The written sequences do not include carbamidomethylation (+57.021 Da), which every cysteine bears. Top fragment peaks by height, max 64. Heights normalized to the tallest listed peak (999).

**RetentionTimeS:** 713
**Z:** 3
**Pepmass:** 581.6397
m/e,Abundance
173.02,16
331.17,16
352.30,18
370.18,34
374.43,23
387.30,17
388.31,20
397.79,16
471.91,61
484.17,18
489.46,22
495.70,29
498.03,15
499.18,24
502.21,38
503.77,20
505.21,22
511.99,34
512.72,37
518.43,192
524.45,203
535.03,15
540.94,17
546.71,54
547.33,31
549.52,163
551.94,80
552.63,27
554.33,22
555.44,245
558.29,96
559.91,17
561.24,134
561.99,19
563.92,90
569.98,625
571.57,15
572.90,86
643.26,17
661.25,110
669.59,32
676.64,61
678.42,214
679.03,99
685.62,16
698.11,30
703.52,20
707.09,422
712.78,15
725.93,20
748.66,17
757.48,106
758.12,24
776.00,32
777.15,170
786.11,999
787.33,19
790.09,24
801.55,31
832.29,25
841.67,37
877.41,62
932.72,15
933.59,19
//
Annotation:
m/z 786.11: y15²⁺
m/z 569.98: b12²⁺
m/z 707.09: y13²⁺
m/z 678.42: y12²⁺
m/z 524.45: y15³⁺
m/z 518.43: y15-H2O³⁺
m/z 777.15: y15-H2O²⁺
m/z 561.24: b12-H2O²⁺
m/z 757.48: y14²⁺
m/z 558.29: y16³⁺
m/z 563.92: y10-H2O²⁺
m/z 572.90: y10²⁺
m/z 370.18: b5-H2O
m/z 832.29: y7
m/z 374.43: y3
m/z 489.46: y4
Match: ATGTGPNGRVEVDDVKK
How sure: 99%
Not ruled out: none in contention
Mass error: +0.8 ppm
Cleavages seen: 10 of 16
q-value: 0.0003
Precursor neutral mass: 1741.897 Da

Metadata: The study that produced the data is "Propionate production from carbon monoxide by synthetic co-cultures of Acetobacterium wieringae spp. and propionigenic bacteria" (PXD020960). The study covers Acetobacterium wieringae and Anaerotignum neopropionicum DSM 3847. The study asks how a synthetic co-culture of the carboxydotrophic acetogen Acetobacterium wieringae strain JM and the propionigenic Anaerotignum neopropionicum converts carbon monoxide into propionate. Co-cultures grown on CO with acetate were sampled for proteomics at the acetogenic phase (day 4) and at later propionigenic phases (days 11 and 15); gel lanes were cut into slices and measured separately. Digested with trypsin. How were the spectra acquired? On LTQ Orbitrap, using CID. Low-resolution MS/MS; allow 0.5 m/z on fragment masses.